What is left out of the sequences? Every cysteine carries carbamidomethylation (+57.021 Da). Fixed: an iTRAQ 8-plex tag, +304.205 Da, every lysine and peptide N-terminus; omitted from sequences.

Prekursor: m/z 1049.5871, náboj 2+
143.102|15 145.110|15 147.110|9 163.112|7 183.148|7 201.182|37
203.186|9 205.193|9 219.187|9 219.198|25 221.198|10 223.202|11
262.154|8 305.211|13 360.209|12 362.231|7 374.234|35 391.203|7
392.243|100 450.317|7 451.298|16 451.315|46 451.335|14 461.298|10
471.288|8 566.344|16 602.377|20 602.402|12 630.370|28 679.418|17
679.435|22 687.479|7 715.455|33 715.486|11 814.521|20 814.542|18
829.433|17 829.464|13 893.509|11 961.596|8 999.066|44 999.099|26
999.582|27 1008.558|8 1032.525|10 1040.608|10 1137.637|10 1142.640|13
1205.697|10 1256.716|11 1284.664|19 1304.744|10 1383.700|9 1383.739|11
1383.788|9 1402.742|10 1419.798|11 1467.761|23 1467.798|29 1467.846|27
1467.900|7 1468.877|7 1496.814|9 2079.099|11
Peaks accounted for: whole tag 305.211, b1 392.243, y1 451.315, a2 461.298, b2-H2O 471.288, y2 566.344, b3 602.377, y3 679.435, a4 687.479, b4 715.455, b5 814.542, y5 893.509, b6 961.596, y6 1008.558, parent-H2O++ 1040.608, y7 1137.637, b8 1205.697, y8 1284.664, b9 1304.744, y9 1383.739, b10 1419.798, y10 1496.814
ID: SPIIVFEDVDLDK
ID confidence: 0.99
Modified residues: only the fixed ones; Calculated mass: 2097.1819 Da; Error: -10.6 ppm; Bond coverage: 11 of 12; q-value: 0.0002; Observed mass: 2097.160 Da; Stretches of unproven order: P2-I3

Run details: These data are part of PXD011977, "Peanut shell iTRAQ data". The biological material was derived from Arachis hypogaea. Experimental condition: run type: fraction series; material: shell; extract: high-pH reversed-phase peptide fraction; itraq channels: mixed treatment conditions. Protein cleavage by trypsin. Instrument used: TripleTOF 5600.